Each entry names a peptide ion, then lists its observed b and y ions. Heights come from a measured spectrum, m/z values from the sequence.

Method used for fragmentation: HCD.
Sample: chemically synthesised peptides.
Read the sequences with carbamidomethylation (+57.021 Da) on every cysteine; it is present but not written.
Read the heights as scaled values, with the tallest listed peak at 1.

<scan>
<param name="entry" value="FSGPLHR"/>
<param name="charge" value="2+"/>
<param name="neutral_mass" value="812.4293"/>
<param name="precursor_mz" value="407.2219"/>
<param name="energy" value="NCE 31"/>
<mz>175.119 235.108 261.661 290.172 312.178 333.688 425.262 522.315 579.336 666.368</mz>
<intensity>0.336 0.105 0.351 0.365 0.270 0.184 0.213 0.330 0.851 1.000</intensity>
<ann>"y1" "b2" "y4++" "y5++" "y2" "y6++" "y3" "y4" "y5" "y6"</ann>
</scan>

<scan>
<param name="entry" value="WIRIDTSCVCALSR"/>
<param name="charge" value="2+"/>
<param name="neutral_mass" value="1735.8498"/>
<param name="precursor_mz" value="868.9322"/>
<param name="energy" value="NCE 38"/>
<mz>175.119 262.151 300.171 375.235 436.735 446.272 456.272 516.750 566.284 569.356 606.303 646.300 684.383 705.371 719.350 775.893 785.430 865.402 872.462 952.434 1032.493 1053.482 1131.562 1168.509 1281.593 1291.592 1362.629 1475.713 1562.745</mz>
<intensity>0.708 0.174 0.189 0.099 0.031 0.132 0.372 0.072 0.038 0.032 0.122 0.041 0.812 0.125 0.196 0.060 0.076 0.178 0.153 0.295 0.297 1.000 0.274 0.566 0.536 0.136 0.183 0.055 0.060</intensity>
<ann>"y1" "y2" "b2" "y3" "b7++" "y4" "b3" "b8++" "b9++" "b4" "y5" "b10++" "b5" "y6" "y12++" "y13++" "b6" "y7" "b7" "y8" "b8" "y9" "b9" "y10" "y11" "b10" "b11" "b12" "b13"</ann>
</scan>

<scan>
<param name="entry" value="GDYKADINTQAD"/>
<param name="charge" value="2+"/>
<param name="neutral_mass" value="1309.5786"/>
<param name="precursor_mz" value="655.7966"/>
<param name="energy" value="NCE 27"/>
<mz>134.045 173.056 205.082 333.140 336.119 434.188 439.206 464.214 489.730 535.251 548.231 553.759 589.278 650.278 661.315 763.362 877.405 975.474 978.453 1106.511</mz>
<intensity>0.386 0.116 1.000 0.246 0.062 0.150 0.256 0.139 0.862 0.202 0.158 0.213 0.741 0.345 0.049 0.874 0.686 0.043 0.346 0.465</intensity>
<ann>"y1" "b2" "y2" "y3" "b3" "y4" "b8++" "b4" "b9++" "b5" "y5" "b10++" "b11++" "b6" "y6" "b7" "b8" "y9" "b9" "b10"</ann>
</scan>

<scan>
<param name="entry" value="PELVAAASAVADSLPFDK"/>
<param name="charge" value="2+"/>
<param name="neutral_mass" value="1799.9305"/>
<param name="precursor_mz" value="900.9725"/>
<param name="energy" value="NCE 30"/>
<mz>147.113 227.103 340.187 439.255 506.261 510.292 581.329 652.366 706.377 821.404 991.509 1062.547 1149.579 1220.616 1291.653 1362.690 1461.758 1574.842</mz>
<intensity>0.130 0.772 1.000 0.413 0.820 0.262 0.302 0.126 0.145 0.110 0.243 0.131 0.370 0.266 0.418 0.527 0.179 0.101</intensity>
<ann>"y1" "b2" "b3" "b4" "y4" "b5" "b6" "b7" "y6" "y7" "y9" "y10" "y11" "y12" "y13" "y14" "y15" "y16"</ann>
</scan>